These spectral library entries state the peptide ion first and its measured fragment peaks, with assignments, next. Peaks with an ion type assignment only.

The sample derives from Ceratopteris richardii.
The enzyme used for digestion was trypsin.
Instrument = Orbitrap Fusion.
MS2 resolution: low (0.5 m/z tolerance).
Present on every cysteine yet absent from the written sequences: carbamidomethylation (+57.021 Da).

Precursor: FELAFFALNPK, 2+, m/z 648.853
244.09   15 y_2+
277.17   37 b_2+
341.16   11 y_3-NH3+
358.19   100 y_3+
359.17   14 y_3+ isotope
390.20   30 b_3+
461.10   27 b_4+
471.29   22 y_4+
472.23   9 y_4+ isotope
542.36   31 y_5+
608.25   38 b_5+
609.29   16 b_5+ isotope
639.91   45 prec-H2O++
689.34   63 y_6+
690.49   30 y_6+ isotope
755.35   33 b_6+
756.29   16 b_6+ isotope
826.49   14 b_7+
836.50   73 y_7+
907.49   46 y_8+
908.52   23 y_8+ isotope
1020.59   56 y_9+
1021.63   46 y_9+ isotope
1053.58   36 b_9+
1054.52   31 b_9+ isotope
ID confidence: 0.99

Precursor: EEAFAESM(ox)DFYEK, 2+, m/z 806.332
439.25   28 y_3+
459.17   32 b_4-H2O+
530.13   75 b_5-H2O+
797.36   63 prec-H2O++
935.39   77 y_7+
1064.49   100 y_8+
1065.40   64 y_8+ isotope
1135.39   99 y_9+
1136.58   63 y_9+ isotope
1282.44   45 y_10+
1283.58   42 y_10+ isotope
ID confidence: 0.99